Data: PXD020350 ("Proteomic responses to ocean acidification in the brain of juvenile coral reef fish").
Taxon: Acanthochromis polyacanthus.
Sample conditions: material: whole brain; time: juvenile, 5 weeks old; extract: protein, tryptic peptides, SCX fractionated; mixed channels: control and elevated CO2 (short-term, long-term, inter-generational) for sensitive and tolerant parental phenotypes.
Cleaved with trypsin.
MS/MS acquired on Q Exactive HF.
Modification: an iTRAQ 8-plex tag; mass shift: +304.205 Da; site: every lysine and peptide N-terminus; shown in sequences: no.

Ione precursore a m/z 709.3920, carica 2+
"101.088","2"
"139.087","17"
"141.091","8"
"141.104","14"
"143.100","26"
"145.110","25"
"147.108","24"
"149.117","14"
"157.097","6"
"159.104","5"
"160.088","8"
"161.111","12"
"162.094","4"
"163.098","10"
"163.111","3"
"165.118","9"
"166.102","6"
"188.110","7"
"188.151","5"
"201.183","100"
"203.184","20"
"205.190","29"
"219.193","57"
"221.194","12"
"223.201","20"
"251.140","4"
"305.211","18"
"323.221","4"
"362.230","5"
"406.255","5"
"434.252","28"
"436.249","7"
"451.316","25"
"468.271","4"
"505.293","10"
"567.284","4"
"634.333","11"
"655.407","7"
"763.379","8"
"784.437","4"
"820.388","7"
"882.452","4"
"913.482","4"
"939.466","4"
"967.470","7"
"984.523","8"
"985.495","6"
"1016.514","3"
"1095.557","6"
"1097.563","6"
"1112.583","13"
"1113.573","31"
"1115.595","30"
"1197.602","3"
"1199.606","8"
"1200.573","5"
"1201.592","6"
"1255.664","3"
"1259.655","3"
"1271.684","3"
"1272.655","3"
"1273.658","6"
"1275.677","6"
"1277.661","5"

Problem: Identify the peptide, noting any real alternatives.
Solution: EAEEGFK 99%

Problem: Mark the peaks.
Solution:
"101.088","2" ?
"139.087","17" ?
"141.091","8" ?
"141.104","14" ?
"143.100","26" ?
"145.110","25" ?
"147.108","24" ?
"149.117","14" ?
"157.097","6" ?
"159.104","5" ?
"160.088","8" ?
"161.111","12" ?
"162.094","4" ?
"163.098","10" ?
"163.111","3" ?
"165.118","9" ?
"166.102","6" ?
"188.110","7" ?
"188.151","5" ?
"201.183","100" ?
"203.184","20" ?
"205.190","29" ?
"219.193","57" ?
"221.194","12" ?
"223.201","20" ?
"251.140","4" ?
"305.211","18" whole tag
"323.221","4" ?
"362.230","5" ?
"406.255","5" a_1+
"434.252","28" b_1+
"436.249","7" ?
"451.316","25" y_1+
"468.271","4" ?
"505.293","10" b_2+
"567.284","4" ?
"634.333","11" b_3+
"655.407","7" y_3+
"763.379","8" b_4+
"784.437","4" y_4+
"820.388","7" b_5+
"882.452","4" ?
"913.482","4" y_5+
"939.466","4" a_6+
"967.470","7" b_6+
"984.523","8" y_6+
"985.495","6" ?
"1016.514","3" ?
"1095.557","6" ?
"1097.563","6" ?
"1112.583","13" ?
"1113.573","31" ?
"1115.595","30" ?
"1197.602","3" ?
"1199.606","8" ?
"1200.573","5" ?
"1201.592","6" ?
"1255.664","3" ?
"1259.655","3" ?
"1271.684","3" ?
"1272.655","3" ?
"1273.658","6" ?
"1275.677","6" ?
"1277.661","5" ?

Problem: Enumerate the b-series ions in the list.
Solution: b1, b2, b3, b4, b5 and b6.